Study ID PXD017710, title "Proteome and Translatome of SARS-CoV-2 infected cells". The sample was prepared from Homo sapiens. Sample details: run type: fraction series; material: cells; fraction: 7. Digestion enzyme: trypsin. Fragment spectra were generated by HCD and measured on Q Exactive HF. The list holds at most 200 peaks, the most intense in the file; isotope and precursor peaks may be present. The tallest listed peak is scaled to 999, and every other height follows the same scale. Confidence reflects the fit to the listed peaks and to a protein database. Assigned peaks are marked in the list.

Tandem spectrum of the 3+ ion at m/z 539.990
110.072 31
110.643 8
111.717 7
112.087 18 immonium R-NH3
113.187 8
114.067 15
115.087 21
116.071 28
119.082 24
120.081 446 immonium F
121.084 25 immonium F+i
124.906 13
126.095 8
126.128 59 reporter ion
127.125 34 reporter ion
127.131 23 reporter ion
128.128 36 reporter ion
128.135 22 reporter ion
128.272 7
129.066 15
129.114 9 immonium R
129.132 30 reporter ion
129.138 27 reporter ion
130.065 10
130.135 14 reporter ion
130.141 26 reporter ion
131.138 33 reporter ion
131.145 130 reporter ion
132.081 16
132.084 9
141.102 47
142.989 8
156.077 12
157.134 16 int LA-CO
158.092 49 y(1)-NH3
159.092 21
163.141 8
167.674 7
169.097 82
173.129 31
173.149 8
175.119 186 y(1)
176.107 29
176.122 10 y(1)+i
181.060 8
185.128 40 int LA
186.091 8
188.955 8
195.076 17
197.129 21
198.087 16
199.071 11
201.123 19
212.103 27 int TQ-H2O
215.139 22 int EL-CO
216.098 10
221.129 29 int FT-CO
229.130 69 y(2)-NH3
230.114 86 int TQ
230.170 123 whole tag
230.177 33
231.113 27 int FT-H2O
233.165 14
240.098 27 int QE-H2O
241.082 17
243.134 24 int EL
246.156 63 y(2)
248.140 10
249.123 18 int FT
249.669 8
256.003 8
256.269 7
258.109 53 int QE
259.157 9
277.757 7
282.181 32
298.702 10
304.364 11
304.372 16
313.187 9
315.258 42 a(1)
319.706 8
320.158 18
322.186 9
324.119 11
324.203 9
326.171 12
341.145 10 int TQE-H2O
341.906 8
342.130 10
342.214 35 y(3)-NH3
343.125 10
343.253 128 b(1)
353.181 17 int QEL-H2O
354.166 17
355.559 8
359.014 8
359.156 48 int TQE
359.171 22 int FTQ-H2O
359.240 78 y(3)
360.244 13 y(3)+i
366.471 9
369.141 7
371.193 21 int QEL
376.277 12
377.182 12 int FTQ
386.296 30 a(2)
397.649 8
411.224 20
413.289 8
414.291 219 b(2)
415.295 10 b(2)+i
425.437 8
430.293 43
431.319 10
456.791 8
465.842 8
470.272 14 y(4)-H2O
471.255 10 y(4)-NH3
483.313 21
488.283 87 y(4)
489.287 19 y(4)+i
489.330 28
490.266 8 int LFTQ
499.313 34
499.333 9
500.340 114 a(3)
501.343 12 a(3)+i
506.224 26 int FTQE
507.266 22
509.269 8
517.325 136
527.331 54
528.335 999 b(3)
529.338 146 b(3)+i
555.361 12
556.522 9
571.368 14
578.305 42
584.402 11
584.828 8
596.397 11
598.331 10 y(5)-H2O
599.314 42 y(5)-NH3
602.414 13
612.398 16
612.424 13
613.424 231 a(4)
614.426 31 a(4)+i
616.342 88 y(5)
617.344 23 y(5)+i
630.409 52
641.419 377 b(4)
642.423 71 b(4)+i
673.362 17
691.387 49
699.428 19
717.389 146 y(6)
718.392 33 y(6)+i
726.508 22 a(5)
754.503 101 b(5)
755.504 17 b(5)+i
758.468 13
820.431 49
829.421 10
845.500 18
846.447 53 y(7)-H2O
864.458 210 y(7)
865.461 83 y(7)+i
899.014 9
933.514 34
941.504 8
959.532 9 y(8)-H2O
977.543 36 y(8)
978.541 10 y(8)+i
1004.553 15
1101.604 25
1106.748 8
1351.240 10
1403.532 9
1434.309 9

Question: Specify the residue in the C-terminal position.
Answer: R, that is, arginine.

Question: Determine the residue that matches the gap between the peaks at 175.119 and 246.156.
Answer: They sit 71.037 apart, and that matches alanine (A) (residue mass 71.037).

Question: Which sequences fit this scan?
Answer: [TMT6plex]-LANILFTQELAR (confidence 99%)

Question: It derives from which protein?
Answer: Retinol dehydrogenase 11 (RDH11, Q8TC12), residues 207 to 218.

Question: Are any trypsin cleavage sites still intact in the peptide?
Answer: None present.